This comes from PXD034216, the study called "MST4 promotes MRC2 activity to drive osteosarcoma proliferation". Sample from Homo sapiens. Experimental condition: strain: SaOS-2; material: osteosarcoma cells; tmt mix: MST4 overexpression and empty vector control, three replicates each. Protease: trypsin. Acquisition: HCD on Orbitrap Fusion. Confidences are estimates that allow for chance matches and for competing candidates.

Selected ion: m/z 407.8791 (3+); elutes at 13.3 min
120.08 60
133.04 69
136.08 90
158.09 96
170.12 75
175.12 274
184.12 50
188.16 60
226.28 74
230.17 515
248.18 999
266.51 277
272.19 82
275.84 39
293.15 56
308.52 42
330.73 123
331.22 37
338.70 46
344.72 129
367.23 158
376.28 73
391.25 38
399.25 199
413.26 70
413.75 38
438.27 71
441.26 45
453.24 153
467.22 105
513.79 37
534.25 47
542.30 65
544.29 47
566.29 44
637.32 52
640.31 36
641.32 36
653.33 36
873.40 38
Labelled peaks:
175.12 y1
467.22 y3
566.29 y4
637.32 y5
367.23 b1
184.12 b1 2+
438.27 b2
293.15 b3 2+
158.09 y1-NH3
136.08 immonium Y
230.17 intact tag
Putative IDs:
  [+229.1629]-HAM[+15.9949]AVYER [0.99]
Mods: a TMT 6/10/11-plex tag on the N-terminus and oxidation on M3
Chemical formula: C50[13C]4H85N14[15N]O15S
Precursor mass error: -1.6 ppm
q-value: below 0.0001
Source protein: Pre-mRNA-splicing factor SYF1 (XAB2, Q9HCS7)
Location: 611-618
Species: Homo sapiens
Observed mass: 1220.615 Da